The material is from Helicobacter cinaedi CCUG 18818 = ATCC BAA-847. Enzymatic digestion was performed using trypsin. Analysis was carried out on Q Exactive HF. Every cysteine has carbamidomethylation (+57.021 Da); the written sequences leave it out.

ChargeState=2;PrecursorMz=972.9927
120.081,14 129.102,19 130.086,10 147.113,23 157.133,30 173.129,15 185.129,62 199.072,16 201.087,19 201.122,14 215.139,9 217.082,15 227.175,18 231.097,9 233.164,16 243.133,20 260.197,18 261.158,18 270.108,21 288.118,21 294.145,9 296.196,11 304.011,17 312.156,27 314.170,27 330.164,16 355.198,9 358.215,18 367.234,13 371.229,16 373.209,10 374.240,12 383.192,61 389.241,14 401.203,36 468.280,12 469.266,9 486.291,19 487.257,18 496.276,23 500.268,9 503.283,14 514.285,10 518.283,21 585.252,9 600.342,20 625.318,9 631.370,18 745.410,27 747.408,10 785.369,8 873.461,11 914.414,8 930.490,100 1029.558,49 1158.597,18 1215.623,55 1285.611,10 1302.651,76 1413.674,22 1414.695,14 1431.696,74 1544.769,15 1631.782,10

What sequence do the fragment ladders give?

Precursor m/z 972.9927, charge 2+, neutral mass 1943.971 Da.

y series from the C-terminal end, starting value H2O + H+ (19.018):
y1 147.113: +128.095 = K
y2 260.197: +113.084 = L/I
y3 389.241: +129.044 = E
y4 518.283: +129.042 = E
y5 631.370: +113.087 = L/I
y6 745.410: +114.040 = N
y7 873.461: +128.051 = Q
y8 930.490: +57.029 = G
y9 1029.558: +99.068 = V
y10 1158.597: +129.039 = E
y11 1215.623: +57.026 = G
y12 1302.651: +87.028 = S
y13 1431.696: +129.045 = E
y14 1544.769: +113.073 = L/I
Whole peptide (MH+) minus the last y ion: 400.21 = a gap, left open

b series, N-terminal end first, starting from the mass of a proton (1.007):
b2 185.129: +184.122 = possibly A + L/I (order not shown)
b3 314.170: +129.041 = E
b4 401.203: +87.033 = S
b5 514.285: +113.082 = L/I

Reading, N- to C-terminus: [184.122]ESLESGEVGQNLEELK (unresolved stretches are given as masses). Each L may be isoleucine.

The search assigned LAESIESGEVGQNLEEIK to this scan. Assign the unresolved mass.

- LA: calculated 184.121, observed 184.122
Its calculated mass is 1943.969 Da, and the precursor gives 1943.971.

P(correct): 0.99
Interpreted peaks: 930.490 = y8, 1302.651 = y12, 1431.696 = y13, 185.129 = b2, 383.192 = b4-H2O, 1215.623 = y11, 1029.558 = y9, 401.203 = b4, 157.133 = a2, 314.170 = b3, 312.156 = int. ESI-H2O, 745.410 = y6, 147.113 = y1, 496.276 = b5-H2O, 1413.674 = y13-H2O, 518.283 = y4, 270.108 = int. AES-H2O, 288.118 = int. AES, 243.133 = int. IE, 129.102 = y1-H2O, 201.087 = int. AE, 486.291 = a5, 1158.597 = y10, 631.370 = y5, 260.197 = y2, 371.229 = y3-H2O, 330.164 = int. ESI, 199.072 = int. ES-H2O, 173.129 = int. SI-CO, 217.082 = int. ES, 1544.769 = y14, 201.122 = int. SI, 389.241 = y3, 873.461 = y7, 130.086 = y1-NH3, 373.209 = a4, 514.285 = b5, 215.139 = int. IE-CO, 500.268 = y4-H2O, 625.318 = b6-H2O